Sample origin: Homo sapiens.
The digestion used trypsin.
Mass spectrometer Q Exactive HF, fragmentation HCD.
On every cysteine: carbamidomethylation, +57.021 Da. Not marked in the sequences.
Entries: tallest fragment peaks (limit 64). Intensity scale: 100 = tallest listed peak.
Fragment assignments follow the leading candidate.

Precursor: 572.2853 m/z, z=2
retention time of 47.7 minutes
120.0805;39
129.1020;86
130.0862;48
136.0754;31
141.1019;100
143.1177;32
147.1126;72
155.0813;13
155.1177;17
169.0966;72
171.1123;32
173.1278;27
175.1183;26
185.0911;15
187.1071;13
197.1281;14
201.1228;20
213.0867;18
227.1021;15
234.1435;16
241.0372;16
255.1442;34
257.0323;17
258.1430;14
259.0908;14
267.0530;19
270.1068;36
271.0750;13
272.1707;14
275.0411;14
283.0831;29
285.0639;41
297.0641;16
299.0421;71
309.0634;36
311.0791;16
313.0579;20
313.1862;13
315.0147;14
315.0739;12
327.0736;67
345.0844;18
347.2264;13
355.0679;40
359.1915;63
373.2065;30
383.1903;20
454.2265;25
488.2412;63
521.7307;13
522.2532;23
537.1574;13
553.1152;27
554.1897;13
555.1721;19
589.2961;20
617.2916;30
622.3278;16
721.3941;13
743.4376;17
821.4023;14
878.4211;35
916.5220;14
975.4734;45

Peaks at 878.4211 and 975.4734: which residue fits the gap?
It works out to 97.0523, which fits proline (P) (residue mass 97.0528).

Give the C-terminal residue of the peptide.
Lysine (K).

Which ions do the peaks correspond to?
129.1020 -> y1-H2O, 130.0862 -> y1-NH3, 136.0754 -> immonium Y, 141.1019 -> a2, 147.1126 -> y1, 169.0966 -> b2, 270.1068 -> int PGD, 359.1915 -> y3, 383.1903 -> int PGDL, 454.2265 -> int PGDLA, 488.2412 -> y9^2+, 522.2532 -> y4, 617.2916 -> int PGDLAY, 821.4023 -> y7, 878.4211 -> y8, 975.4734 -> y9

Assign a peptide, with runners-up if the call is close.
PAPGDLAYPDK, very high, 99%

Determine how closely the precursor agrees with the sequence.
That is an error of -4.1 ppm, since the calculated m/z is 572.2877.